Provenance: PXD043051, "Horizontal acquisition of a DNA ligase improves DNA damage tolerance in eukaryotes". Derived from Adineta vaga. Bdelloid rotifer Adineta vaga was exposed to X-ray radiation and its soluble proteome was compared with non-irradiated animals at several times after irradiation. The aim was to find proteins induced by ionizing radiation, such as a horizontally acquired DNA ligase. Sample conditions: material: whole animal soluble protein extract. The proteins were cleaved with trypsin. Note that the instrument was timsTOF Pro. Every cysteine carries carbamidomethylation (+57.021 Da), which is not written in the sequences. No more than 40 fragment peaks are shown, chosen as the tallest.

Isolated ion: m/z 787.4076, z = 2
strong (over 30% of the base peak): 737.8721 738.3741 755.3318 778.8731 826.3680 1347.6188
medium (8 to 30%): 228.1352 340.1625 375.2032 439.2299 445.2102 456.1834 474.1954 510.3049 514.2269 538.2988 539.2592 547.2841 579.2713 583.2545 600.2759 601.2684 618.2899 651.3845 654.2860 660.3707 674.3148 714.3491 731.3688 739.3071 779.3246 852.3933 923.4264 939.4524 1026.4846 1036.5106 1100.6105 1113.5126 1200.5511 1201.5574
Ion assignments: 439.2299 is b5+; 510.3049 is a6+; 538.2988 is b6+; 579.2713 is y7+; 651.3845 is b7+; 737.8721 is y16++; 738.3741 is y16++ M+1; 739.3071 is y8+; 852.3933 is y9+; 923.4264 is y10+; 1036.5106 is y11+
Best hit: VPGGQVLAICGSSGSGK (probable, 90%)
PTMs: only the fixed ones
Chemical formula: C65H112N20O23S
Monoisotopic mass: 1572.7930 Da
Mass error: +4.9 ppm
Intensity explained: 26%